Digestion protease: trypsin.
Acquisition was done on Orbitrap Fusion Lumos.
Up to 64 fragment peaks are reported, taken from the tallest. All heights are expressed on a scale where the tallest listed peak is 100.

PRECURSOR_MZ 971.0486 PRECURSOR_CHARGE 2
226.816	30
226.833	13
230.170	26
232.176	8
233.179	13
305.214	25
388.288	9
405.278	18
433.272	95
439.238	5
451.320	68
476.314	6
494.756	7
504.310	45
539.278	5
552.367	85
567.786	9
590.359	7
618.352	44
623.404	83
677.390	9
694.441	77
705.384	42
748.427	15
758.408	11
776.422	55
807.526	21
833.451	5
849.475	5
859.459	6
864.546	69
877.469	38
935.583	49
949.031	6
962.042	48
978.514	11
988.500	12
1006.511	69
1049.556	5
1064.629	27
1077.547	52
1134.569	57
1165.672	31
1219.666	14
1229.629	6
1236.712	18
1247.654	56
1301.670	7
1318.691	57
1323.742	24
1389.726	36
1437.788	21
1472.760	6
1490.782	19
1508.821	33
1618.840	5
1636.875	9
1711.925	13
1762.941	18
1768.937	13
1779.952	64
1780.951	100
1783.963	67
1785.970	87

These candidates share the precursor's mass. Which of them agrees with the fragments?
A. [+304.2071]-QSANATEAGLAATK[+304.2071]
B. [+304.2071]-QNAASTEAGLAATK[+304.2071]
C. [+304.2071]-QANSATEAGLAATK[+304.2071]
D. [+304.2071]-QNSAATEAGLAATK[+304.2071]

Option: C; peptide: [+304.2071]-QANSATEAGLAATK[+304.2071].

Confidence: very strong, 99%
Peaks accounted for:
ion	m/z
y1	451.320
y2	552.367
y3	623.404
y4	694.441
y5	807.526
y6	864.546
y7	935.583
y8	1064.629
y9	1165.672
y10	1236.712
y11	1323.742
y12	1437.788
y13	1508.821
b1	433.272
b2	504.310
b3	618.352
b4	705.384
b5	776.422
b6	877.469
b7	1006.511
b8	1077.547
b9	1134.569
b10	1247.654
b11	1318.691
b12	1389.726
b13	1490.782
b5-H2O	758.408
b6-H2O	859.459
b7-H2O	988.500
b11-NH3	1301.670
b13-H2O	1472.760
a1	405.278
a2	476.314
a3	590.359
a4	677.390
a5	748.427
a6	849.475
a7	978.514
a8	1049.556
a10	1219.666
parent-H2O++	962.042
intact tag	305.214